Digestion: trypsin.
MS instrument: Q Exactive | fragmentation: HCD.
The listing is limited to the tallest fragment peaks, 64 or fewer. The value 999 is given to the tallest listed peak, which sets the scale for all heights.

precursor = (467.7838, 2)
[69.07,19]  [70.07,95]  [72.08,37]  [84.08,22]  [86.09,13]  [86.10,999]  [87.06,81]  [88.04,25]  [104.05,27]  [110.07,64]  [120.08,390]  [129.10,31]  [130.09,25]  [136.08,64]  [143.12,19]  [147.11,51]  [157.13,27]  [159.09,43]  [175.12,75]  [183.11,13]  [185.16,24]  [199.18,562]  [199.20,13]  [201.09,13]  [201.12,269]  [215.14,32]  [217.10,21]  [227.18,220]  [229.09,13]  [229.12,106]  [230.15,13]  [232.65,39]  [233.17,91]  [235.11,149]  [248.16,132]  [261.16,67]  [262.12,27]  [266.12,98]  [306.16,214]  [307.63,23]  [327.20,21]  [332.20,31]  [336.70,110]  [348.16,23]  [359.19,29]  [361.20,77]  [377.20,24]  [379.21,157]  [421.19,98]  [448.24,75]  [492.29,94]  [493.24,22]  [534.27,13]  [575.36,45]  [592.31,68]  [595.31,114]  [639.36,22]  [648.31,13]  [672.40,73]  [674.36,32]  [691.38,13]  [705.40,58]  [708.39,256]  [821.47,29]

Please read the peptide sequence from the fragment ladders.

Precursor m/z 467.7838 at 2+ works out to 933.553 Da neutral mass.

y ions in order from the C-terminus, measured from water plus a proton (19.018):
y1 147.11: +128.09 = K
y2 248.16: +101.05 = T
y3 377.20: +129.04 = E
y4 448.24: +71.04 = A
y5 595.31: +147.07 = F
y6 708.39: +113.08 = L/I
y7 821.47: +113.08 = L/I
Mass difference, last y ion to MH+: 113.09 = L/I

This spectrum was matched to IIIFAETK, which has a computed mass of 933.554 Da. The ladders do not distinguish L from I.

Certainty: 0.99
Peak identities:
86.10  immonium L/I
199.18  a2+
120.08  immonium F
708.39  y6+
227.18  b2+
248.16  y2+
595.31  y5+
233.17  int IF-CO
448.24  y4+
261.16  int IF
147.11  y1+
129.10  y1-H2O+
332.20  int IFA
821.47  y7+
359.19  y3-H2O+
130.09  y1-NH3+
377.20  y3+
348.16  int FAE
84.08  immonium K-NH3
230.15  y2-H2O+
201.09  int AE
Looks chimeric with: HQLIFNNLDMR [z=3] - y1+ 175.12, b2+ 266.12, y2+ 306.16, b3+ 379.21, y3+ 421.19, b4+ 492.29, y4+ 534.27, b5+ 639.36, y5+ 648.31